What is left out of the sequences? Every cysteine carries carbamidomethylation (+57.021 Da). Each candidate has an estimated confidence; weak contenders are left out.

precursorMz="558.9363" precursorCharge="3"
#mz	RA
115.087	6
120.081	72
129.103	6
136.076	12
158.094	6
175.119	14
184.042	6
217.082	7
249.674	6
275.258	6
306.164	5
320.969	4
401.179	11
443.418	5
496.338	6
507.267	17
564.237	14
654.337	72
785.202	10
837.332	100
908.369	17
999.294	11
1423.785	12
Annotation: 120.081 (imm F); 136.076 (imm Y); 158.094 (y1-NH3); 175.119 (y1); 401.179 (b3); 507.267 (y4); 564.237 (b4); 654.337 (y5); 837.332 (b7); 908.369 (b8)
Proposed peptide: REDYASDAIFANFR
Confidence in the match: high
Competing matches: none
Mods: none
Monoisotopic mass: 1673.7798 Da
Mass error: +4.3 ppm
Explained intensity: 78%
Cleavages seen: 7 of 13
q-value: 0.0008
From protein: S-adenosyl-l-methionine hydroxide adenosyltransferase C-terminal domain-containing protein (HMPREF9195_00383, A0AA87TH62)
Protein positions: 152-165

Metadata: Recorded for this sample: material: cell pellet. Digestion protease: trypsin. The spectra were recorded on Q Exactive.